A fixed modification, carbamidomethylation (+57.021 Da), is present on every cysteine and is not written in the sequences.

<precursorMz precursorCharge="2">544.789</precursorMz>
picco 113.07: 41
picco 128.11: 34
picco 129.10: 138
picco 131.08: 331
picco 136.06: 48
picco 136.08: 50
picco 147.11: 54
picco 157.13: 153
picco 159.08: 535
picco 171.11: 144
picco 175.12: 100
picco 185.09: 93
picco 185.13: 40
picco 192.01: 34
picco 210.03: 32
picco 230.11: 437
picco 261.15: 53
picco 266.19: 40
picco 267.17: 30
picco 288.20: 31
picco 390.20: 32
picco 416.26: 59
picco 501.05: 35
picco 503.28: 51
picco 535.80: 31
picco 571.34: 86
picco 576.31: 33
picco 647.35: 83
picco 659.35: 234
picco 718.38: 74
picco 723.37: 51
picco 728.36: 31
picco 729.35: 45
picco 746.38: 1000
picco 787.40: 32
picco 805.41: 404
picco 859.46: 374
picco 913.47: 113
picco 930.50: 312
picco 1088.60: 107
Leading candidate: QTLSGGELQR
Confidence in the match: 98%
Modified residues: none
Calculated mass: 1087.5622 Da
Explained intensity: 41%
Bond coverage: 5 of 9
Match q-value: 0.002
Protein: ATP-binding cassette sub-family E member 1 (ABCE1, P61221)
Position in protein: 460-469
Species: Homo sapiens
Observed mass: 1087.563 Da
Cleavage: one end was not made by the enzyme
Peaks accounted for: 746.38: y7+; 230.11: b2+; 859.46: y8+; 659.35: y6+; 175.12: y1+; 416.26: y3+; 729.35: y7-NH3+; 728.36: y7-H2O+

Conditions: Sample organism: Homo sapiens. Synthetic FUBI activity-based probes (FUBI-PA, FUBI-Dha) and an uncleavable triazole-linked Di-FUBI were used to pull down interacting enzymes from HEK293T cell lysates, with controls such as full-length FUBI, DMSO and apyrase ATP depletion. Recorded for this sample: strain: HEK293T; material: cell lysate pulldown; extract: neutravidin affinity pulldown. Digested with trypsin. The measurements were made on Orbitrap Exploris 480. Peaks come from MaxQuant's processed lists, in which most multiply charged fragments are given as 1+.